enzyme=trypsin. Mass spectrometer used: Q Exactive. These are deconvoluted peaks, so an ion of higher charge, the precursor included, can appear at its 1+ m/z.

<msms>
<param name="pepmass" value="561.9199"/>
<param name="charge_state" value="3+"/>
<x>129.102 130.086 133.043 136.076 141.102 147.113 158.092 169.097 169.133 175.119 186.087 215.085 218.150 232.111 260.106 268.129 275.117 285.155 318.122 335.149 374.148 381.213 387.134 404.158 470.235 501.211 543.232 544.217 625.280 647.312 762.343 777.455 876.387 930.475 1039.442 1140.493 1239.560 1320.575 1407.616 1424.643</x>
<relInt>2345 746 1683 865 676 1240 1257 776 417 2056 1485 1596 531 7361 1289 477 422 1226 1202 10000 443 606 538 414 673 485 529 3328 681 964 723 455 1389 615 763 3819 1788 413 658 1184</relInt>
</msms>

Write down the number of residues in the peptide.
The peptide is 14 residues long.

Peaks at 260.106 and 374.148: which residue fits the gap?
The residue matching the gap of 114.042 is asparagine (N), residue mass 114.043.

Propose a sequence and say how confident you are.
1) C(cam)VNAVTYNHEDYAK (confidence 99%)

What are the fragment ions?
y1-H2O+ 129.102
y1-NH3+ 130.086
a1+ 133.043
Imm-Y 136.076
y1+ 147.113
int(NA-CO) 158.092
int(NA) 186.087
y2+ 218.150
a2+ 232.111
b2+ 260.106
int(VNA) 285.155
b3+ 374.148
y3+ 381.213
int(YNHE) 544.217
y5+ 625.280
y6+ 762.343
y7+ 876.387
y8+ 1039.442
y9+ 1140.493
y10+ 1239.560
y12-NH3+ 1407.616
y12+ 1424.643

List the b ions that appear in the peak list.
b2 and b3.

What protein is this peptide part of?
Presequence protease, mitochondrial (NEMVEDRAFT_v1g88690, A7RPA0), residues 830 to 843.

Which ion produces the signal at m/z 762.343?
The m/z 762.343 peak is y6+, meaning the last 6 residues (HEDYAK), charge 1+.